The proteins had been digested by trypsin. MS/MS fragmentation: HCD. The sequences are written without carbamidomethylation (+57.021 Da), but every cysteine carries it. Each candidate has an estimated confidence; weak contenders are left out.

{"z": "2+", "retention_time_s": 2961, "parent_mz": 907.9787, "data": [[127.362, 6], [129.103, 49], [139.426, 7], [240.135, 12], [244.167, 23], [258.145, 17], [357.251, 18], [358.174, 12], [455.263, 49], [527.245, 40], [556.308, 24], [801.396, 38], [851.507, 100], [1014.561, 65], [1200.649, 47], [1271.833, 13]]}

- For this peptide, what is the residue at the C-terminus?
  Lysine [K].

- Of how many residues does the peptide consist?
  Peptide length = 15 residues.

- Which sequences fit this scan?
  [Gln->pyro-Glu]-QFVEKWYPVVTPNPK [very strong, 99%]

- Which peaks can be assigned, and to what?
  129.103 -> y1-H2O+, 240.135 -> int EK-H2O, 244.167 -> y2+, 258.145 -> int EK, 358.174 -> b3+, 455.263 -> y4+, 556.308 -> y5+, 801.396 -> b6+, 851.507 -> y8+, 1014.561 -> y9+, 1200.649 -> y10+

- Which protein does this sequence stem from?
  Disabled homolog 2-interacting protein (DAB2IP, Q5VWQ8), residues 305 to 319.

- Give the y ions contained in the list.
  y2, y4, y5, y8, y9 and y10.

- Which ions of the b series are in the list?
  b3 and b6.

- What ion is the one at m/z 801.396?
  The ion observed at m/z 801.396 is b6+. It represents the first 6 residues (QFVEKW), charge 1+.